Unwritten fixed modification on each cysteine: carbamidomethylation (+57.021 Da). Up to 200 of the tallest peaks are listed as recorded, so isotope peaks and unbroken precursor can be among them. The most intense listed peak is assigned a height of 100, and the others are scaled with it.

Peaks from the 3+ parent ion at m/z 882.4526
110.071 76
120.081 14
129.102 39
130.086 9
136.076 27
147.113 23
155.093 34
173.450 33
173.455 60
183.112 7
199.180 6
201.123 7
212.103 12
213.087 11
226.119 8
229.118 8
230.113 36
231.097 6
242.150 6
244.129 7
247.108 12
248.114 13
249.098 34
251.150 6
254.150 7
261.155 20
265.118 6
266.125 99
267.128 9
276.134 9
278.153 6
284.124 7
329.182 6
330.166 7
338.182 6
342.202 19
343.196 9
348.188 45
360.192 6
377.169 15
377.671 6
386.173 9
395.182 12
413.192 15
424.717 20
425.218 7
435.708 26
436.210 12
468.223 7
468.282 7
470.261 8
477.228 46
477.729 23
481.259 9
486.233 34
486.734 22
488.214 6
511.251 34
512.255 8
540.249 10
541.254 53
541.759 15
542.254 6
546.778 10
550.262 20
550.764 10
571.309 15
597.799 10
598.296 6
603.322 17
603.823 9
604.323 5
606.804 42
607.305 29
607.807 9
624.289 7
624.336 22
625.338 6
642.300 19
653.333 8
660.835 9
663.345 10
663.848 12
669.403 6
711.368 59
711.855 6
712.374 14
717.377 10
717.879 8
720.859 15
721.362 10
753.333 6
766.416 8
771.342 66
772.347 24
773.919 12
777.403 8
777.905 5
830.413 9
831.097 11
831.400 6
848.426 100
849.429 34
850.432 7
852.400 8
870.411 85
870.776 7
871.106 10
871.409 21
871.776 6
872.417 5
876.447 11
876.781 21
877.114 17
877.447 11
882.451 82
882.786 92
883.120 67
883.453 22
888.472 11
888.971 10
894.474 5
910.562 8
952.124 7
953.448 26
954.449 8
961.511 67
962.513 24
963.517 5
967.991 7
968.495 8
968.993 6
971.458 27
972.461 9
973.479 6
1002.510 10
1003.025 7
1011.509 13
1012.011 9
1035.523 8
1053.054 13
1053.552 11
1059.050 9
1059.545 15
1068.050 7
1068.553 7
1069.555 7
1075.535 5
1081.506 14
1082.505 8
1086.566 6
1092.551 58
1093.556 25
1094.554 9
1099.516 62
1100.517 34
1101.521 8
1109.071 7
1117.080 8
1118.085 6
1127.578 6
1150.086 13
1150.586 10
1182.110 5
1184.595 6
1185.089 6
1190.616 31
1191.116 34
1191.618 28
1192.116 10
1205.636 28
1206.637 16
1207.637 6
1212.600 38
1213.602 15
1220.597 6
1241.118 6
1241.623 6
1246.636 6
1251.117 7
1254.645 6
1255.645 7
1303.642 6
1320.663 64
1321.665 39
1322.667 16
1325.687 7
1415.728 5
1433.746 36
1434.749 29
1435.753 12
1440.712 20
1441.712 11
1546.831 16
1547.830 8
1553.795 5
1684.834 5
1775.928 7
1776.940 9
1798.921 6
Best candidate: HQFQTEVTQLLDLMIHSLYSNK [99%]
Formula: C118H185N31O36S | Mass error: +1.5 ppm | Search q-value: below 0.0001 | Taxon: Sulfurospirillum multivorans | Observed mass: 2644.336 Da | Residues the ladder does not order: none
Peak labels: 110.071 -> imm H, 120.081 -> imm F, 129.102 -> y1-H2O, 130.086 -> y1-NH3, 136.076 -> imm Y, 147.113 -> y1, 183.112 -> int. VT-H2O, 201.123 -> int. VT, 212.103 -> int. QT-H2O, 213.087 -> int. TE-H2O, 229.118 -> int. EV, 230.113 -> int. QT, 231.097 -> int. TE, 242.150 -> int. QL, 244.129 -> y2-NH3, 248.114 -> b2-H2O, 249.098 -> b2-NH3, 251.150 -> int. IH, 261.155 -> y2, 266.125 -> b2, 267.128 -> b2+i, 276.134 -> int. QF, 329.182 -> int. VTQ, 330.166 -> int. TEV, 338.182 -> int. IHS, 342.202 -> int. LLD, 343.196 -> int. TQL, 348.188 -> y3, 377.169 -> b6-H2O^2, 377.671 -> b6-H2O^2+i, 386.173 -> b6^2, 395.182 -> b3-H2O, 413.192 -> b3, 424.717 -> y7^2, 425.218 -> y7^2+i, 435.708 -> b7^2, 436.210 -> b7^2+i, 470.261 -> int. QLLD, 477.228 -> b8-H2O^2, 477.729 -> b8-H2O^2+i, 481.259 -> y8^2, 486.233 -> b8^2, 486.734 -> b8^2+i, 511.251 -> y4, 512.255 -> y4+i, 541.254 -> b4, 542.254 -> b4+i, 546.778 -> y9^2, 550.262 -> b9^2, 550.764 -> b9^2+i, 597.799 -> b10-H2O^2, 598.296 -> b10-H2O^2+i, 603.322 -> y10^2, 603.823 -> y10^2+i, 604.323 -> y10^2+2i, 606.804 -> b10^2, 607.305 -> b10^2+i, 607.807 -> b10^2+2i, 624.289 -> b5-H2O, 624.336 -> y5, 625.338 -> y5+i, 642.300 -> b5, 660.835 -> y11^2, 663.345 -> b11^2, 663.848 -> b11^2+i, 711.368 -> y6, 711.855 -> b12-H2O^2, 712.374 -> y6+i, 717.377 -> y12^2, 717.879 -> y12^2+i, 720.859 -> b12^2, 721.362 -> b12^2+i, 753.333 -> b6-H2O, 771.342 -> b6, 772.347 -> b6+i, 773.919 -> y13^2, 777.403 -> b13^2, 777.905 -> b13^2+i, 830.413 -> y7-H2O, 831.400 -> y7-NH3, 848.426 -> y7, 849.429 -> y7+i, 850.432 -> y7+2i, 852.400 -> b7-H2O, 870.411 -> b7, 871.409 -> b7+i, 872.417 -> b7+2i, 876.447 -> p-H2O^3, 876.781 -> p-NH3^3, 877.114 -> p-NH3^3+i, 877.447 -> p-NH3^3+2i, 882.451 -> p^3, 882.786 -> p^3+i, 883.120 -> p^3+2i, 883.453 -> p^3+3i, 888.472 -> y15^2, 888.971 -> y15^2+i, 953.448 -> b8-H2O, 954.449 -> b8-H2O+i, 961.511 -> y8, 962.513 -> y8+i, 963.517 -> y8+2i, 967.991 -> b16^2, 968.495 -> b16^2+i, 968.993 -> b16^2+2i, 971.458 -> b8, 972.461 -> b8+i, 1011.509 -> b17^2, 1012.011 -> b17^2+i, 1053.054 -> y18^2, 1053.552 -> y18^2+i, 1059.050 -> b18-H2O^2, 1059.545 -> b18-NH3^2, 1068.050 -> b18^2, 1068.553 -> b18^2+i, 1081.506 -> b9-H2O, 1082.505 -> b9-H2O+i, 1092.551 -> y9, 1093.556 -> y9+i, 1094.554 -> y9+2i, 1099.516 -> b9, 1100.517 -> b9+i, 1101.521 -> b9+2i, 1117.080 -> y19^2, 1182.110 -> y20-NH3^2, 1184.595 -> b20-NH3^2, 1185.089 -> b20-NH3^2+i, 1190.616 -> y20^2, 1191.116 -> y20^2+i, 1191.618 -> y20^2+2i, 1192.116 -> y20^2+3i, 1205.636 -> y10, 1206.637 -> y10+i, 1207.637 -> y10+2i, 1212.600 -> b10, 1213.602 -> b10+i, 1241.118 -> b21-H2O^2, 1241.623 -> b21-H2O^2+i, 1254.645 -> y21^2, 1303.642 -> y11-NH3, 1320.663 -> y11, 1321.665 -> y11+i, 1322.667 -> y11+2i, 1325.687 -> b11, 1415.728 -> y12-H2O, 1433.746 -> y12, 1434.749 -> y12+i, 1435.753 -> y12+2i, 1440.712 -> b12, 1441.712 -> b12+i, 1546.831 -> y13, 1547.830 -> y13+i, 1553.795 -> b13, 1684.834 -> b14, 1775.928 -> y15, 1776.940 -> y15+i

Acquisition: The study's record names Sulfurospirillum multivorans and Sulfurospirillum cavolei NBRC 109482. Recorded for this sample: material: cells; extract: crude extract, short SDS gel cleanup. Proteins were subjected to digestion with trypsin. Note that the data were acquired on Orbitrap Fusion with HCD fragmentation.